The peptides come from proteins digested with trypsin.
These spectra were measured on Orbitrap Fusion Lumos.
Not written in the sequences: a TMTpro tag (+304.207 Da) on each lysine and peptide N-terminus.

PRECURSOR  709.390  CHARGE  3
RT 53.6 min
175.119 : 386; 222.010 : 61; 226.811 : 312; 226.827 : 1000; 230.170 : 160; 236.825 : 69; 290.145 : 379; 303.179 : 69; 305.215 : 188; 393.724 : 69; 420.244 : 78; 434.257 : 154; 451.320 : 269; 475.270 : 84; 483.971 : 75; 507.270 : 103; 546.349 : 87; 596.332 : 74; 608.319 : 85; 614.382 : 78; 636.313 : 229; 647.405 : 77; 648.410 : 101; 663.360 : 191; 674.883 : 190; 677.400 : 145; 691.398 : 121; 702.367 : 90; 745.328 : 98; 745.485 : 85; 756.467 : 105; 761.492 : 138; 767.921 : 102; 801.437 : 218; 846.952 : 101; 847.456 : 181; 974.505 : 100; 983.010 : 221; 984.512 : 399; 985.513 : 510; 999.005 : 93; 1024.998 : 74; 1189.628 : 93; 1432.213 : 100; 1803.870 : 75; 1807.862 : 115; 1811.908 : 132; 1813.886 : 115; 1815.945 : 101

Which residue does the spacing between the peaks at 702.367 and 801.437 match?
Taking the difference yields 99.070, in agreement with valine (V), residue mass 99.068.

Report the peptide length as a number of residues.
A total of 14 residues.

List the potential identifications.
ESAADKDVVWNGAR (99%)

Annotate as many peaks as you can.
175.119,y1
303.179,y3
305.215,cleaved tag
434.257,b1
663.360,b4
674.883,y9^2
702.367,y6
767.921,y11^2
801.437,y7
846.952,y13^2
847.456,y13^2 13C

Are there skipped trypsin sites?
Uncut after K6; total 1.

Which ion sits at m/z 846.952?
The ion y13^2 accounts for m/z 846.952: the last 13 residues (SAADKDVVWNGAR), charge 2+.

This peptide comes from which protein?
Tyrosine specific protein phosphatase (Bd0771, Q6MPS3), residues 61 to 74.